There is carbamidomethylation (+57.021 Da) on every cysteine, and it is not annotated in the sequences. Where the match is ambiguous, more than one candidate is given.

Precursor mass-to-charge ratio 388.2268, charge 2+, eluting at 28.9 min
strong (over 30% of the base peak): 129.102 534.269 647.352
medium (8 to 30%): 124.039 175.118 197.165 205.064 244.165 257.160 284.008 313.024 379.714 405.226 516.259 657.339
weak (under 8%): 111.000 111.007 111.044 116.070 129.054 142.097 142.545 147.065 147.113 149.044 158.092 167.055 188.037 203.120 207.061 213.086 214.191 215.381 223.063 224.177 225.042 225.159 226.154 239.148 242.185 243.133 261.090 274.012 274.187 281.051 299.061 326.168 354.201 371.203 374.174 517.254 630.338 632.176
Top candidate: KIEMVR
Est. probability: 99%
Alternatives: none in contention
Chemical formula: C33H62N10O9S; Monoisotopic mass: 774.4422 Da; Error: -4.1 ppm; Share of listed intensity explained: 57%; Backbone bonds with an ion: 5 of 5; Source protein: 14-3-3 protein gamma (YWHAG, P61981); Protein positions: 78-83; Neutral mass: 774.439 Da; Stretches of unproven order: none
What each peak is:
mz,ion
534.269,y_4
647.352,y_5
405.226,y_3
175.118,y_1
379.714,p-NH3^2
516.259,y_4-H2O
257.160,y_2-NH3
242.185,b_2
158.092,y_1-NH3
225.159,b_2-NH3
243.133,internal IE
274.187,y_2
374.174,internal IEM
261.090,internal EM
354.201,b_3-NH3
214.191,a_2
224.177,b_2-H2O

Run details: The sample is from Homo sapiens. Protein digestion was performed with trypsin. The fragmentation method was HCD.